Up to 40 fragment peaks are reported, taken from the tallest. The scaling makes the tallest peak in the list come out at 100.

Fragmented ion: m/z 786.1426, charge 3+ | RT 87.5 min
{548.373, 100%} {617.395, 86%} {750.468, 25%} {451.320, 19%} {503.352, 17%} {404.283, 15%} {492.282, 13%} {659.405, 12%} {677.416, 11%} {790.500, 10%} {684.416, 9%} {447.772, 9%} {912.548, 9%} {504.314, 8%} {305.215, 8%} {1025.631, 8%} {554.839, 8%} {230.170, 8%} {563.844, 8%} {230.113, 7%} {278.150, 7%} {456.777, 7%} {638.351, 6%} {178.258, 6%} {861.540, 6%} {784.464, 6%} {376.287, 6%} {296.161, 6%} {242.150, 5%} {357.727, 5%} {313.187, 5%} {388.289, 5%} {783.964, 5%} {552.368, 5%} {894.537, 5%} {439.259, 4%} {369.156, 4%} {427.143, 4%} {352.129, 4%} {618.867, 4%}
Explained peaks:
230.113,int(TQ)
242.150,int(QL)
278.150,int(PPT-H2O)
296.161,int(PPT)
305.215,intact tag
313.187,int(LQA)
376.287,a1
404.283,b1
451.320,y1
503.352,b2
548.373,y2
617.395,b3
638.351,int(PPTLTQ)
659.405,y3-H2O
677.416,y3
790.500,y4
861.540,y5
894.537,b6-H2O
912.548,b6
1025.631,b7
Candidate: (tmtpro)-VVNPPTLTQLQALEPK(tmtpro) - confident
PTMs: a TMTpro tag on the N-terminus and a TMTpro tag on K16; Precursor mass error: +1.6 ppm; Intensity explained: 70%; Backbone bonds with an ion: 10 of 15; Measured neutral mass: 2355.406 Da; Order not fixed by the main ion series: P4-T6, T8-Q11

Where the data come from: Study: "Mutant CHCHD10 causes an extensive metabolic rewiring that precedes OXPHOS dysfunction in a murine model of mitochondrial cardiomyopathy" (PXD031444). In terms of species, the sample is from Mus musculus. Experimental condition: material: heart. Proteins were digested with trypsin. Spectra were acquired by HCD fragmentation; the instrument was Orbitrap Fusion Lumos.